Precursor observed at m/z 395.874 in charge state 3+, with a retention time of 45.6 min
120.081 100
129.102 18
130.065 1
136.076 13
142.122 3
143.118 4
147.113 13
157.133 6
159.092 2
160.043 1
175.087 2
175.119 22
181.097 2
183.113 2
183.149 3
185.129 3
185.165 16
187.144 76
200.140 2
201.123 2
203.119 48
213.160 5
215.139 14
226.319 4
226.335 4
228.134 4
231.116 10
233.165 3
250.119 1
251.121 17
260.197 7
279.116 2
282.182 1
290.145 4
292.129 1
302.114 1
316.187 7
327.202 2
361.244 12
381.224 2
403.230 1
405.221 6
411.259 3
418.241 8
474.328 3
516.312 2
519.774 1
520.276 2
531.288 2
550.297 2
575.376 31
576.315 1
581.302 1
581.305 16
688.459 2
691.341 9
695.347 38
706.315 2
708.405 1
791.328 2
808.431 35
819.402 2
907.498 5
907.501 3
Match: FMVLNYKDR
Chance of being right: 0.99
Modified residues: none | Theoretical neutral mass: 1184.6012 Da | Intensity explained: 48% | Bonds covered: 8 of 8 | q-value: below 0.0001 | Measured neutral mass: 1184.600 Da
Annotation: {"175.119": "y1 +R", "290.145": "y2 +D", "418.241": "y3 +K", "581.305": "y4 +Y", "695.347": "y5 +N", "808.431": "y6 +L", "907.501": "y7 +V", "519.774": "y8^2+ +M", "279.116": "b2 +FM", "251.121": "a2", "185.165": "int. VL-CO", "200.140": "int. LN-CO", "213.160": "int. VL", "228.134": "int. LN", "231.116": "int. MV", "327.202": "int. VLN", "120.081": "imm. F", "136.076": "imm. Y"}
Likely interfering peptide: TITITLK (2+, m/z 395.26): y1 147.113, b2 215.139, y2 260.197, b3 316.187, y3 361.244, y4 474.328, y5 575.376, y6 688.459

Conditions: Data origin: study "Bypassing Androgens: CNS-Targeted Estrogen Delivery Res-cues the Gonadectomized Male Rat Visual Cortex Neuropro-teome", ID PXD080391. The origin of the sample is Rattus norvegicus. Sample conditions: strain: Brown Norway; material: visual cortex; treatment: orchiectomy. Enzyme: trypsin. Mass spectrometer: Orbitrap Exploris 480.